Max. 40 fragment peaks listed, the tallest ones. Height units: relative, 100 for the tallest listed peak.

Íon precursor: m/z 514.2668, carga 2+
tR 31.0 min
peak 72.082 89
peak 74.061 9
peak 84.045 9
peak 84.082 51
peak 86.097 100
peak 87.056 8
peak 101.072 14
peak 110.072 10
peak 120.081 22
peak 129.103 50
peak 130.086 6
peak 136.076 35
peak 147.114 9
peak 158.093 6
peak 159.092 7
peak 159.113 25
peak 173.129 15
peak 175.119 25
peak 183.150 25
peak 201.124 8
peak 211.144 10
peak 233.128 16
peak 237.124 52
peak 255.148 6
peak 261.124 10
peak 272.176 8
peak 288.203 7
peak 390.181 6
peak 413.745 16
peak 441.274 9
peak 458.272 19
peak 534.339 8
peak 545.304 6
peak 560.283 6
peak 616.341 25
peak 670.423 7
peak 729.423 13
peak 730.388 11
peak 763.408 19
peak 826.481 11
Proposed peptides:
  TYNDVLFR, good
Mods: none
Elemental formula: C47H70N12O14
Theoretical neutral mass: 1026.5134 Da
Precursor mass error: +5.4 ppm
Explained intensity: 47%
Bond coverage: 3 of 7
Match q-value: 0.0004
Protein: Claudin domain-containing protein 1 (Cldnd1, Q9CQX5)
Protein positions: 63-70
Species: Mus musculus
Precursor neutral mass: 1026.519 Da
Ions assigned: imm V at 72.08, a1 at 74.06, imm L/I at 86.10, imm N at 87.06, imm F at 120.08, imm Y at 136.08, y1-NH3 at 158.09, y1 at 175.12, a2 at 237.12, y4 at 534.34, y6 at 763.41

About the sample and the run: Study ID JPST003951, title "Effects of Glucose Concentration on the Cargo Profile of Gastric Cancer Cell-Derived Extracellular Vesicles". The sample was prepared from Mus musculus. Recorded for this sample: strain: GAN-KP gastric cancer cells; material: extracellular vesicles from conditioned medium. The protease here was trypsin. Acquisition instrument: Q Exactive.